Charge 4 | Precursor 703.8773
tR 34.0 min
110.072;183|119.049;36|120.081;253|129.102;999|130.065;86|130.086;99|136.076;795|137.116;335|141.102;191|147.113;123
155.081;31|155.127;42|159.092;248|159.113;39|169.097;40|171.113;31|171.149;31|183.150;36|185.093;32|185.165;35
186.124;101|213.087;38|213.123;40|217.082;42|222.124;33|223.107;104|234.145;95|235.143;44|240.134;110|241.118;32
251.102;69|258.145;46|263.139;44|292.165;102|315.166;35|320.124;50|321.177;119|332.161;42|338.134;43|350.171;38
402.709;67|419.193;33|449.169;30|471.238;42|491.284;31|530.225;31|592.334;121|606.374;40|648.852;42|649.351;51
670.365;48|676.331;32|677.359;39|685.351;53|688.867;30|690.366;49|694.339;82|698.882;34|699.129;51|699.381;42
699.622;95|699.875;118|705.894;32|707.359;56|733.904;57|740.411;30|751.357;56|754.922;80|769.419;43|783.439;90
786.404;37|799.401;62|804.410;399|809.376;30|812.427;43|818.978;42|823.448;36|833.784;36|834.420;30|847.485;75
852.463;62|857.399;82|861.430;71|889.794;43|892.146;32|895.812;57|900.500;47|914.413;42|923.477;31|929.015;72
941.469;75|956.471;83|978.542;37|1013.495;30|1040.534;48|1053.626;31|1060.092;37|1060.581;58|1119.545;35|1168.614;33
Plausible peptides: {"(carb)-KESYSIYVYKVLKQVHPDTGISSK": 0.95}
Modifications: carbamylation on the N-terminus
Elemental formula: C128H202N32O39
Theoretical neutral mass: 2811.4807 Da
Explained intensity: 51%
Observed mass: 2811.480 Da
Peak assignments:
  147.113 y1 +K
  234.145 y2 +S
  321.177 y3 +S
  491.284 y5 +GI
  592.334 y6 +T
  707.359 y7 +D
  804.410 y8 +P
  402.709 y8(2+)
  941.469 y9 +H
  471.238 y9(2+)
  1040.534 y10 +V
  1168.614 y11 +Q
  648.852 y12(2+) +K
  754.922 y14(2+) +VL
  818.978 y15(2+) +K
  900.500 y16(2+) +Y
  751.357 b6
  914.413 b7 +Y
  1013.495 b8 +V
  670.365 b16(3+)
  129.102 y1-H2O
  130.086 y1-NH3
  786.404 y8-H2O
  699.381 prec-H2O(4+)
  699.622 prec-NH3(4+)
  240.134 internal GIS-H2O
  258.145 internal GIS
  320.124 internal SYS-H2O
  338.134 internal SYS
  110.072 imm. H
  136.076 imm. Y
  649.351 y12(2+) M+1
  699.875 prec-NH3(4+) M+1

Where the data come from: Sample: Homo sapiens. The study asks whether the androgen dihydrotestosterone changes the proteome of primary human proximal tubular epithelial cells, compared with estradiol and control treatment. Proteomes were quantified with a spike-in SILAC standard in 4 independent experiments, and each sample was fractionated before LC-MS. Conditions of this sample: material: primary proximal tubular epithelial cells; method: SILAC spike-in (heavy reference), Q Exactive. Acquired with HCD fragmentation.